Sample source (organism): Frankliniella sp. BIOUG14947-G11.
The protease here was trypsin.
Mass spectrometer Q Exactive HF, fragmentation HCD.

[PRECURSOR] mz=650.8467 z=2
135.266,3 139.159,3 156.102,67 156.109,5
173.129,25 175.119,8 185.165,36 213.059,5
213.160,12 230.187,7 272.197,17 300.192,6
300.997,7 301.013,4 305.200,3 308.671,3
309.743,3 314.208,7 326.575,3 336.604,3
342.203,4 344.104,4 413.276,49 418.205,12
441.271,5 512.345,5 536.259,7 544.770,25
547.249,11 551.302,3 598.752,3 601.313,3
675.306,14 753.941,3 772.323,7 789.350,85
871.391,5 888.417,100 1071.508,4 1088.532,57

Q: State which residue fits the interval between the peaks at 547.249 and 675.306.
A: Peak-to-peak difference 128.057; matches glutamine (Q), residue mass 128.059.

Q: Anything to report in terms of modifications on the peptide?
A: Yes, it carries lactylation on K3.

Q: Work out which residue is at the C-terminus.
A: Arginine [R].

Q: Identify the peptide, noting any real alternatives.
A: VLK(lac)VNQENER, probability 90%

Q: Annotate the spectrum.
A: 175.119 y1, 185.165 a2, 213.160 b2, 272.197 internal K(lac)V-CO, 300.192 internal K(lac)V, 314.208 internal LK(lac), 413.276 b3, 418.205 y3, 512.345 b4, 536.259 y8-NH3++, 544.770 y8++, 547.249 y4, 601.313 y9++, 675.306 y5, 772.323 y6-NH3, 789.350 y6, 871.391 y7-NH3, 888.417 y7, 1071.508 y8-NH3, 1088.532 y8